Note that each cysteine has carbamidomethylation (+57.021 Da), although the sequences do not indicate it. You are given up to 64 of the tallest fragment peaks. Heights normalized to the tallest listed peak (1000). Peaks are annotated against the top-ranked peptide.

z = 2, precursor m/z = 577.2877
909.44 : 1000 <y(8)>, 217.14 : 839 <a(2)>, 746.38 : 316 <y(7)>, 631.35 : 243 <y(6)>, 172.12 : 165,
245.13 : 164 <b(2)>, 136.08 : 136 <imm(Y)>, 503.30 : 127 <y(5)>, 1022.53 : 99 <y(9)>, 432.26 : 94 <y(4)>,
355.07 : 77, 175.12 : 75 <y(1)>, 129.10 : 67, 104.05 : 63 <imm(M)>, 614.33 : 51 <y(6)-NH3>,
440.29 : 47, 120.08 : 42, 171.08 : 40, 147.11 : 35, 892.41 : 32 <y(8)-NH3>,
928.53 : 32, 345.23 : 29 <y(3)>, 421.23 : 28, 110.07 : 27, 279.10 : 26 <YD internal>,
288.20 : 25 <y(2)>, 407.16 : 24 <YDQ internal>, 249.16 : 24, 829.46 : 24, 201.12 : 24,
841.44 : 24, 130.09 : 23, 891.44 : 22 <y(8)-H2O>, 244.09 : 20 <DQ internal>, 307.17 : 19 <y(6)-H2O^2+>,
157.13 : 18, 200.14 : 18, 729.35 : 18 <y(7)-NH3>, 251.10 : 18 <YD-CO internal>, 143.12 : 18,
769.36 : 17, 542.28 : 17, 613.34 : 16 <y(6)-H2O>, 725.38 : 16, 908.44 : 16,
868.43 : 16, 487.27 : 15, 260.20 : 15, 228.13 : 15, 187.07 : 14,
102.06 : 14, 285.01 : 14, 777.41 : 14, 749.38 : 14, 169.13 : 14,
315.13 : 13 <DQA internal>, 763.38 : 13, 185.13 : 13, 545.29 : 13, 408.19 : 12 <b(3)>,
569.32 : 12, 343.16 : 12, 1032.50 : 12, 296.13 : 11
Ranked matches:
  MIYDQASGLR (99%)
Modified residues: none; Molecular formula: C49H80N14O16S; Monoisotopic mass: 1152.5597 Da; Precursor mass error: +1.0 ppm; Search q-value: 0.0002; Protein match: MinD-related protein (VC_2067, Q9KQD3); Organism: Vibrio cholerae

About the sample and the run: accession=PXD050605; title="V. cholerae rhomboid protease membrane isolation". The sample was obtained from Vibrio cholerae O1 biovar El Tor str. N16961. Conditions of this sample: strain: N16961; material: membrane fraction; fraction: gel band 10. Protein digestion was performed with trypsin. Data acquired on Orbitrap Fusion Lumos.